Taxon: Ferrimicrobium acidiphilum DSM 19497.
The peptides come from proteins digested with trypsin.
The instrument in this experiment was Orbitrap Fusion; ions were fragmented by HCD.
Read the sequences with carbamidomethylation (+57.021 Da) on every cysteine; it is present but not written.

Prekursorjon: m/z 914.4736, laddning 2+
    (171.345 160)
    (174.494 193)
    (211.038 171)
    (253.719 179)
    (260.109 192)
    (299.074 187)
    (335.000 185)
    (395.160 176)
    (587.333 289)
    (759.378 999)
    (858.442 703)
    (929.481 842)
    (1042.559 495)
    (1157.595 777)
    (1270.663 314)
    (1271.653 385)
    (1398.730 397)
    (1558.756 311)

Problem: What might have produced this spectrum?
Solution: VAVCQLDLAVGDLQGNR
Assignment confidence: very strong, 99%
Other contenders: none close

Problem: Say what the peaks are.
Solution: 587.33 -> y(5), 759.38 -> y(7), 858.44 -> y(8), 929.48 -> y(9), 1042.56 -> y(10), 1157.60 -> y(11), 1270.66 -> y(12), 1398.73 -> y(13), 1558.76 -> y(14)

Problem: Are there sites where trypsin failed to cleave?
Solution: None were missed.